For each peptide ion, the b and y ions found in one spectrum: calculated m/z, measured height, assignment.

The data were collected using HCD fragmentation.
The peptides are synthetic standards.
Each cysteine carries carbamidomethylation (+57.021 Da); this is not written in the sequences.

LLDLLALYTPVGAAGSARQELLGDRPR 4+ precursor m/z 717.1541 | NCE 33
175.119 | 233 [y1]
214.640 | 142 [y3++]
227.175 | 498 [b2]
272.172 | 141 [y2]
342.202 | 999 [b3]
413.748 | 34 [y7++]
428.273 | 111 [y3]
455.286 | 394 [b4]
568.370 | 98 [b5]
600.321 | 68 [y5]
617.338 | 969 [y18+++]
639.408 | 164 [b6]
651.020 | 449 [y19+++]
705.375 | 482 [y20+++]
727.895 | 59 [y13++]
743.070 | 348 [y21+++]
763.413 | 155 [y14++]
766.749 | 504 [y22+++]
798.932 | 51 [y15++]
804.443 | 169 [y23+++]
827.443 | 256 [y16++]
876.977 | 146 [y17++]
880.480 | 134 [y25+++]
925.503 | 807 [y18++]
976.027 | 196 [y19++]
1057.559 | 172 [y20++]
1149.619 | 77 [y22++]

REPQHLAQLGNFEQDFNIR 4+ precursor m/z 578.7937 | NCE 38
175.119 | 198 [y1]
275.161 | 10 [y4++]
286.151 | 90 [b2]
288.203 | 94 [y2]
324.664 | 349 [b5++]
381.206 | 330 [b6++]
402.246 | 162 [y3]
416.725 | 472 [b7++]
464.577 | 20 [b12+++]
480.754 | 999 [b8++]
511.262 | 190 [b4]
537.296 | 231 [b9++]
549.314 | 501 [y4]
565.807 | 264 [b10++]
601.304 | 9 [y15+++]
622.828 | 427 [b11++]
648.321 | 283 [b5]
664.341 | 487 [y5]
676.341 | 17 [y17+++]
696.363 | 66 [b12++]
760.884 | 15 [b13++]
761.405 | 182 [b6]
776.381 | 81 [y13++]
792.400 | 565 [y6]
832.442 | 181 [b7]
921.442 | 128 [y7]
960.501 | 89 [b8]
965.482 | 7 [y16++]
1068.511 | 16 [y8]
1069.524 | 10 [b18++]
1073.585 | 16 [b9]
1078.530 | 8 [y18++]
1130.607 | 17 [b10]
1244.649 | 25 [b11]

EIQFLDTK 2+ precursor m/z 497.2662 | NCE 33
147.113 | 999 [y1]
243.134 | 183 [b2]
248.160 | 532 [y2]
363.187 | 391 [y3]
476.271 | 222 [y4]
623.340 | 548 [y5]
631.345 | 164 [b5]
751.398 | 313 [y6]

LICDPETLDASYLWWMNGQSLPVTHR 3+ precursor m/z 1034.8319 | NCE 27
175.119 | 130 [y1]
227.175 | 419 [b2]
312.178 | 64 [y2]
387.206 | 241 [b3]
413.226 | 177 [y3]
502.233 | 272 [b4]
609.347 | 529 [y5]
713.356 | 62 [y12++]
722.431 | 70 [y6]
809.463 | 134 [y7]
937.521 | 57 [y8]
987.986 | 61 [y16++]
994.543 | 134 [y9]
1023.504 | 142 [y17++]
1081.018 | 225 [y18++]
1108.586 | 156 [y10]
1137.560 | 147 [y19++]
1188.084 | 151 [y20++]
1239.626 | 165 [y11]
1252.605 | 77 [y21++]
1301.131 | 999 [y22++]
1358.645 | 260 [y23++]
1425.706 | 202 [y12]
1724.869 | 49 [y14]

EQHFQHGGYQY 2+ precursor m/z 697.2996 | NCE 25
182.081 | 52 [y1]
258.108 | 84 [b2]
310.140 | 192 [y2]
395.167 | 205 [b3]
404.180 | 9 [b6++]
432.691 | 12 [b7++]
461.202 | 82 [b8++]
473.203 | 38 [y3]
530.225 | 11 [y4]
542.236 | 313 [b4]
542.733 | 311 [b9++]
568.749 | 342 [y9++]
587.246 | 47 [y5]
606.763 | 999 [b10++]
632.778 | 43 [y10++]
670.294 | 104 [b5]
724.305 | 165 [y6]
807.353 | 147 [b6]
852.363 | 54 [y7]
864.375 | 54 [b7]
921.396 | 103 [b8]
999.432 | 207 [y8]
1084.459 | 269 [b9]
1136.491 | 191 [y9]
1212.518 | 21 [b10]

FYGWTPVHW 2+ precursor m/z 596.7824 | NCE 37
205.097 | 52 [y1]
269.642 | 6 [y4++]
311.139 | 148 [b2]
342.156 | 999 [y2]
368.160 | 98 [b3]
441.224 | 58 [y3]
538.277 | 405 [y4]
554.240 | 6 [b4]
639.325 | 134 [y5]
655.287 | 5 [b5]
825.404 | 17 [y6]
882.426 | 134 [y7]
1045.489 | 26 [y8]

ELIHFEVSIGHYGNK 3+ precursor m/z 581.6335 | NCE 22
147.113 | 80 [y1]
243.134 | 405 [b2]
309.653 | 70 [y5++]
318.177 | 39 [y3]
338.164 | 210 [y6++]
356.218 | 113 [b3]
394.706 | 225 [y7++]
438.222 | 186 [y8++]
478.248 | 54 [b8++]
481.241 | 216 [y4]
487.756 | 229 [y9++]
493.277 | 153 [b4]
552.278 | 56 [y10++]
618.299 | 177 [y5]
625.812 | 424 [y11++]
631.830 | 149 [b11++]
675.321 | 692 [y6]
694.341 | 999 [y12++]
713.362 | 55 [b12++]
750.883 | 851 [y13++]
769.388 | 138 [b6]
788.405 | 65 [y7]
798.894 | 303 [b14++]
868.456 | 144 [b7]
875.437 | 130 [y8]
955.488 | 252 [b8]

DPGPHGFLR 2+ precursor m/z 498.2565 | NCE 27
175.119 | 19 [y1]
213.087 | 8 [b2]
270.108 | 5 [b3]
288.203 | 3 [y2]
315.180 | 27 [y5++]
363.706 | 73 [y6++]
392.217 | 115 [y7++]
435.271 | 5 [y3]
440.743 | 999 [y8++]
492.293 | 49 [y4]
504.220 | 3 [b5]
629.352 | 22 [y5]
708.310 | 2 [b7]
726.405 | 41 [y6]
783.426 | 39 [y7]
821.394 | 3 [b8]

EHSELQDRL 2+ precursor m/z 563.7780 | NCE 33
132.102 | 5 [y1]
267.109 | 405 [b2]
288.203 | 111 [y2]
354.141 | 50 [b3]
403.230 | 50 [y3]
483.183 | 17 [b4]
498.231 | 72 [b8++]
499.257 | 192 [y8++]
531.289 | 170 [y4]
596.267 | 12 [b5]
644.373 | 216 [y5]
724.326 | 4 [b6]
773.415 | 204 [y6]
860.447 | 999 [y7]

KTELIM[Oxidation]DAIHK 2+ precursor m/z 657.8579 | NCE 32
147.113 | 336 [y1]
230.150 | 204 [b2]
284.172 | 999 [y2]
359.193 | 118 [b3]
397.256 | 117 [y3]
424.215 | 36 [b7++]
468.293 | 348 [y4]
472.277 | 170 [b4]
478.765 | 31 [y8++]
543.287 | 44 [y9++]
583.320 | 159 [y5]
584.805 | 328 [b10++]
585.361 | 98 [b5]
593.810 | 434 [y10++]
730.355 | 347 [y6]
732.396 | 36 [b6]
843.439 | 356 [y7]
847.423 | 183 [b7]
918.460 | 237 [b8]
956.523 | 245 [y8]
1031.544 | 605 [b9]
1085.566 | 344 [y9]
1168.603 | 180 [b10]
1186.614 | 468 [y10]

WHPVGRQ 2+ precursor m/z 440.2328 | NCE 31
147.076 | 7 [y1]
278.664 | 24 [y5++]
303.178 | 1 [y2]
324.146 | 445 [b2]
347.193 | 70 [y6++]
360.199 | 15 [y3]
367.198 | 4 [b6++]
421.198 | 4 [b3]
459.267 | 23 [y4]
556.320 | 999 [y5]
693.379 | 13 [y6]

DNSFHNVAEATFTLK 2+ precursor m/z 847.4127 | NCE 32
147.113 | 625 [y1]
230.077 | 387 [b2]
260.197 | 529 [y2]
317.109 | 439 [b3]
361.245 | 519 [y3]
443.196 | 24 [b8++]
507.717 | 169 [b9++]
508.313 | 313 [y4]
543.236 | 114 [b10++]
593.760 | 201 [b11++]
601.237 | 535 [b5]
609.361 | 268 [y5]
615.828 | 805 [y11++]
680.398 | 297 [y6]
689.362 | 145 [y12++]
715.279 | 688 [b6]
717.818 | 105 [b13++]
732.878 | 98 [y13++]
789.899 | 281 [y14++]
809.440 | 286 [y7]
814.348 | 655 [b7]
880.477 | 941 [y8]
885.385 | 386 [b8]
979.546 | 515 [y9]
1014.428 | 442 [b9]
1085.465 | 478 [b10]
1093.589 | 999 [y10]
1186.512 | 264 [b11]
1230.648 | 559 [y11]
1333.581 | 88 [b12]
1377.716 | 83 [y12]
1434.628 | 104 [b13]

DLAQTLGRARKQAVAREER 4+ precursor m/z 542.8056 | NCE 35
175.119 | 772 [y1]
197.107 | 7 [y4+++]
229.118 | 999 [b2]
295.156 | 23 [y4++]
300.155 | 196 [b3]
304.162 | 602 [y2]
330.675 | 26 [y5++]
380.209 | 23 [y6++]
414.906 | 27 [y10+++]
415.728 | 20 [y7++]
428.214 | 8 [b4]
433.204 | 59 [y3]
438.585 | 105 [y11+++]
479.757 | 44 [y8++]
490.618 | 12 [y12+++]
503.627 | 10 [b14+++]
509.626 | 73 [y13+++]
527.306 | 52 [b15+++]
541.807 | 63 [b10++]
543.804 | 804 [y9++]
547.320 | 96 [y14+++]
579.339 | 74 [b16+++]
581.003 | 198 [y15+++]
605.854 | 16 [b11++]
622.354 | 133 [b17+++]
623.689 | 243 [y16+++]
647.368 | 532 [y17+++]
657.373 | 17 [y11++]
665.368 | 117 [b18+++]
685.063 | 9 [y18+++]